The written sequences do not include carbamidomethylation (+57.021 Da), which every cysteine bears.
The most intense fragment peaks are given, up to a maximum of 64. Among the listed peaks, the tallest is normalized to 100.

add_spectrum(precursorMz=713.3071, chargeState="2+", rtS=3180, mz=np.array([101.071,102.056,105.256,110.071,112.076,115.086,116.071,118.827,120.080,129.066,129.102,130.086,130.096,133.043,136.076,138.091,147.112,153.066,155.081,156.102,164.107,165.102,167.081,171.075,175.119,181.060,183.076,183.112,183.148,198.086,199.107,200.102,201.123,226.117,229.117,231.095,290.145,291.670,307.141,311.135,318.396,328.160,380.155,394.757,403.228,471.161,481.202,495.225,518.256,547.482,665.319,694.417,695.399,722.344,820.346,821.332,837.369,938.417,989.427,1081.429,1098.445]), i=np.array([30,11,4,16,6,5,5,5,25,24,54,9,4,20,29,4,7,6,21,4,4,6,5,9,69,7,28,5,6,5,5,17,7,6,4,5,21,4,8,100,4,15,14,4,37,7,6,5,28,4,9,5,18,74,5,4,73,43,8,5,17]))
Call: QAQCTN[+0.9840]GFDLDR
Est. probability: 99%
Alternative assignments: none close
Modifications: deamidation on N6 | Molecular formula: C57H88N18O23S | Theoretical neutral mass: 1424.5990 Da | Error: +0.4 ppm | Intensity explained: 64% | Cleavages seen: 10 of 11 | Observed mass: 1424.600 Da
Matched peaks:
  175.12 y1
  290.15 y2
  403.23 y3
  518.26 y4
  665.32 y5
  722.34 y6
  837.37 y7
  938.42 y8
  1098.45 y9
  200.10 b2
  328.16 b3
  820.35 y7-NH3
  1081.43 y9-NH3
  183.08 b2-NH3
  311.14 b3-NH3
  471.16 b4-NH3
  101.07 a1
  201.12 internal DL-CO
  229.12 internal DL
  120.08 F immonium
  133.04 C(cam) immonium

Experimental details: Sample: Homo sapiens. Recorded for this sample: material: cell culture supernatant; extract: secreted protein fraction; treatment: interleukin 1-beta; method: data-dependent LC-MS/MS, Q Exactive, label-free. Dissociation method: HCD.